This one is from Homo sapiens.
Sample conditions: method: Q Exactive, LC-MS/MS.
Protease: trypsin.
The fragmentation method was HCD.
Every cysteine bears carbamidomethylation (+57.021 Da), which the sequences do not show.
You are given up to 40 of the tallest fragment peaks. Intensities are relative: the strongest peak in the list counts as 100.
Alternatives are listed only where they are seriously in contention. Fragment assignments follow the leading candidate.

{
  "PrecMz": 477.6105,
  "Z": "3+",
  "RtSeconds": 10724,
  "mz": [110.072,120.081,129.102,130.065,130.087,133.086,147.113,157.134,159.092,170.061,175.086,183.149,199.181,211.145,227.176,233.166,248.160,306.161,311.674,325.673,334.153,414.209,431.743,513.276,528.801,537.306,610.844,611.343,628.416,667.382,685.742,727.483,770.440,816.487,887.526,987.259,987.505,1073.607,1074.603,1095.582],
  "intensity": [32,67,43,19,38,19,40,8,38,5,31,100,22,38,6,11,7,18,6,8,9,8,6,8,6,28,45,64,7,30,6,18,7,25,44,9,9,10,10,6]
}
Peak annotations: 147.113 [y1 +K], 248.160 [y2 +T], 816.487 [y7], 887.526 [y8 +A], 1073.607 [y9 +W], 537.306 [y9^2+], 610.844 [y10^2+ +F], 667.382 [y11^2+ +L], 211.145 [b2 +PL], 129.102 [y1-H2O], 130.087 [y1-NH3], 528.801 [y9-NH3^2+], 183.149 [a2], 306.161 [int(FW-CO)], 334.153 [int(FW)], 120.081 [imm F], 159.092 [imm W], 611.343 [y10^2+ isotope], 1074.603 [y9 isotope]
Call: PLFWAGLRELTK
Posterior probability: 99%
Modifications: none | Theoretical neutral mass: 1429.8082 Da | Error: +1.0 ppm | Backbone bonds with an ion: 7 of 11 | Protein match: Protoporphyrinogen oxidase (PPOX, P50336) | Protein positions: 125-136 | Organism: Homo sapiens | Precursor neutral mass: 1429.810 Da